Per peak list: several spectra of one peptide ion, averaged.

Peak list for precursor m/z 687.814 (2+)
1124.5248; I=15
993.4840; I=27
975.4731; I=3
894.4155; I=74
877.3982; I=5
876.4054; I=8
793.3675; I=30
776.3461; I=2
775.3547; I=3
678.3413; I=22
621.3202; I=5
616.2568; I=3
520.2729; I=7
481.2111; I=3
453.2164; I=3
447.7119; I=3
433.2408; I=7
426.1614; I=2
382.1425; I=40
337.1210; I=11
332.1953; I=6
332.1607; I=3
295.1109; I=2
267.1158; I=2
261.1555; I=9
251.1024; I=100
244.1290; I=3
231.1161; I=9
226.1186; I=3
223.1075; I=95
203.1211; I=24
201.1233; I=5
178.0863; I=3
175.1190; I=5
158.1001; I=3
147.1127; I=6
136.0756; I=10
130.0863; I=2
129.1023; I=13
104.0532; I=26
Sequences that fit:
- SYMVTN(+0.98)GTSTANK | 99%
Calculated monoisotopic mass: 1373.6133 Da | Explained intensity: 95% | Cleavages seen: 11 of 12 | Protein match: Inducible lysine decarboxylase (cadA, P0A9H3)
Fragment assignments: 147.1127 [y1 +K], 261.1555 [y2 +N], 332.1953 [y3 +A], 433.2408 [y4 +T], 520.2729 [y5 +S], 621.3202 [y6 +T], 678.3413 [y7 +G], 793.3675 [y8 +N(+0.98)], 894.4155 [y9 +T], 447.7119 [y9²⁺], 993.4840 [y10 +V], 1124.5248 [y11 +M], 251.1024 [b2 +SY], 382.1425 [b3 +M], 481.2111 [b4 +V], 129.1023 [y1-H2O], 130.0863 [y1-NH3], 244.1290 [y2-NH3], 775.3547 [y8-H2O], 776.3461 [y8-NH3], 876.4054 [y9-H2O], 975.4731 [y10-H2O], 223.1075 [a2], 453.2164 [a4], 201.1233 [internal-VT], 203.1211 [internal-MV-CO], 231.1161 [internal-MV], 267.1158 [internal-YM-CO], 295.1109 [internal-YM], 332.1607 [internal-MVT], 104.0532 [Imm-M], 136.0756 [Imm-Y], 877.3982 [y9-H2O M+1]

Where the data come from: The sample was sourced from Escherichia coli. Dissociation method: HCD.